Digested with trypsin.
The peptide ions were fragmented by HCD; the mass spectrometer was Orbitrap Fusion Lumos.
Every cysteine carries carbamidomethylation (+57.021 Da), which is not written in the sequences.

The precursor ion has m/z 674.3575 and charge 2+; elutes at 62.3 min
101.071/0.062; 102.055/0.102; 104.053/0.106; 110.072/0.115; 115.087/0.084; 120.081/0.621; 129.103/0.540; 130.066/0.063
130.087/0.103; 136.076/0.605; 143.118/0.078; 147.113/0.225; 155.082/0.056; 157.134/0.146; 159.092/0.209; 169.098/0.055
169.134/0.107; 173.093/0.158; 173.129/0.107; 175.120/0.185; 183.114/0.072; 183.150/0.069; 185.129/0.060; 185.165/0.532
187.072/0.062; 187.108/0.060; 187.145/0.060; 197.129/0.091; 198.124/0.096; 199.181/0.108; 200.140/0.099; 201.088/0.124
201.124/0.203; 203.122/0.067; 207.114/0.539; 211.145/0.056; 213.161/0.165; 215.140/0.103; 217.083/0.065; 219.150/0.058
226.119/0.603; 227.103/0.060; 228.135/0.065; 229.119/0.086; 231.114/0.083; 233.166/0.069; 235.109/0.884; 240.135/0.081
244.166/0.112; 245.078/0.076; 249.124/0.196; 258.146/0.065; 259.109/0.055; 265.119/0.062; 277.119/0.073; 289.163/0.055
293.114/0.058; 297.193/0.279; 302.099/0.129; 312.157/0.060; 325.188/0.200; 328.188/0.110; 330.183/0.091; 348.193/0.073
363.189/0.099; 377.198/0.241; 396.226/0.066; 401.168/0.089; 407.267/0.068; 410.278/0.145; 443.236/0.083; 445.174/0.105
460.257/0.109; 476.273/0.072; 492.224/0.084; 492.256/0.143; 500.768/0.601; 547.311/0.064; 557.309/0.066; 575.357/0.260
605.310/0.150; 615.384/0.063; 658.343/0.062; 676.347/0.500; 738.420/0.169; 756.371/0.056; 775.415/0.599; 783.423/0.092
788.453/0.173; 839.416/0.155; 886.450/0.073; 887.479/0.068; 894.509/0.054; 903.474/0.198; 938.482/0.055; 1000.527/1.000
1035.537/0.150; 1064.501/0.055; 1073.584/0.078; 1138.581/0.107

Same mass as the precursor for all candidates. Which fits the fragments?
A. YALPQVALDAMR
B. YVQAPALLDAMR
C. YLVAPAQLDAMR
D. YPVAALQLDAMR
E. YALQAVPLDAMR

Answer: A
b and y ions that find a matching peak: 12 for A, 4 for B, 4 for C, 4 for D and 9 for E.

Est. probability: 99%
Peak labels:
175.12 → y1
377.20 → y3
492.22 → y4
605.31 → y5
676.35 → y6
775.42 → y7
903.47 → y8
1000.53 → y9
500.77 → y9(2+)
557.31 → y10(2+)
235.11 → b2
348.19 → b3
658.34 → y6-H2O
886.45 → y8-NH3
443.24 → y8-H2O(2+)
492.26 → y9-NH3(2+)
330.18 → b3-H2O
207.11 → a2
325.19 → PQV internal
396.23 → PQVA internal
101.07 → Imm-Q
104.05 → Imm-M
136.08 → Imm-Y